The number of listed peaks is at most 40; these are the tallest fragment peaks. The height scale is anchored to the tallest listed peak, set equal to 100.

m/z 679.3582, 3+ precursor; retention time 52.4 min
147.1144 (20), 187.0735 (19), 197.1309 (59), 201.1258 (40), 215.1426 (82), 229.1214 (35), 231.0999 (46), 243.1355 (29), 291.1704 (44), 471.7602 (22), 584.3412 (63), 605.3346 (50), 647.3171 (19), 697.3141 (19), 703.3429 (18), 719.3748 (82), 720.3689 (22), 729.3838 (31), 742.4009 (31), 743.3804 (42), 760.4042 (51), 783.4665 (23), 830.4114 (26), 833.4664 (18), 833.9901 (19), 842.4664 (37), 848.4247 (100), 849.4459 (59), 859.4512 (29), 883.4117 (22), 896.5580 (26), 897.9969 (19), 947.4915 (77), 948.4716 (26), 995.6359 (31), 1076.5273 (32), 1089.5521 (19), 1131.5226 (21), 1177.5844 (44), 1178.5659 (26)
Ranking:
1) QKGADFLVTEVENGGSLGSK [0.99]
Explained intensity: 56% | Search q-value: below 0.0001 | Precursor neutral mass: 2035.053 Da
Fragment ions: y9+ 848.42 | y8+ 719.37 | y10+ 947.49 | b7+ 760.40 | y7+ 605.33 | int. TE 231.10 | y3+ 291.17 | y12+ 1177.58 | b7-NH3+ 743.38 | int. VT 201.13 | int. EV 229.12 | y11+ 1076.53 | b7-H2O+ 742.40 | b8+ 859.45 | y9-H2O+ 830.41 | b9-H2O++ 471.76 | y1+ 147.11 | b6+ 647.32 | b10+ 1089.55 | int. AD 187.07

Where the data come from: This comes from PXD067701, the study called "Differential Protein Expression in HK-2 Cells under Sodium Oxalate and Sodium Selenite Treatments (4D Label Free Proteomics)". The sample was sourced from Homo sapiens. Sample conditions: strain: HK-2; material: cells. The peptides come from proteins digested with trypsin. The peptide ions were fragmented by HCD; the mass spectrometer was Q Exactive.